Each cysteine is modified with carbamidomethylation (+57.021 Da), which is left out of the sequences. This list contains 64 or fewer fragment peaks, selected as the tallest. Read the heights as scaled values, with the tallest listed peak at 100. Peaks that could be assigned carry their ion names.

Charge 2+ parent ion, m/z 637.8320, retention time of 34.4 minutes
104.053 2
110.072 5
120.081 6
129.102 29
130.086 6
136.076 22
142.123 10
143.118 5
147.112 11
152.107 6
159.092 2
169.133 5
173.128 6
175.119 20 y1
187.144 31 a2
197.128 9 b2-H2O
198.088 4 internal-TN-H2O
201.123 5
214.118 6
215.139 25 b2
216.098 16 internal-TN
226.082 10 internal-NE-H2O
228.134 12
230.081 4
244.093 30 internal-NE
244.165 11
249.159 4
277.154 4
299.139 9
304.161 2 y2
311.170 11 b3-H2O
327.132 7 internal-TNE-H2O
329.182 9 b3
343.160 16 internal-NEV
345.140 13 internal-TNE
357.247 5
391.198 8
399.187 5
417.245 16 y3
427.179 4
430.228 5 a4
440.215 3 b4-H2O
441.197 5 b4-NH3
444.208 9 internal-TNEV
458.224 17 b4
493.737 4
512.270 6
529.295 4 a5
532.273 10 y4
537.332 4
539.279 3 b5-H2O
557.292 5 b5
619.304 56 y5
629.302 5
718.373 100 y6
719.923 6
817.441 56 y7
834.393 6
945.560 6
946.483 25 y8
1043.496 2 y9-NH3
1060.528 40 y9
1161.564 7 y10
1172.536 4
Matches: {"LTNEVVSDLER": 0.99}
Modifications: none
Chemical formula: C53H91N15O21
Backbone bonds with an ion: 10 of 10
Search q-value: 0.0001
From protein: Glutaminyl-peptide cyclotransferase (PSYICH_LOCUS7866, A0A9P0GEV3)

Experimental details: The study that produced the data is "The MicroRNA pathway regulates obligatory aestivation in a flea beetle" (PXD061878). The sample was obtained from Psylliodes chrysocephalus. Sample details: material: whole body, adult females (pool of 4). The sample was digested using trypsin. Spectra from Q Exactive, fragmentation method HCD.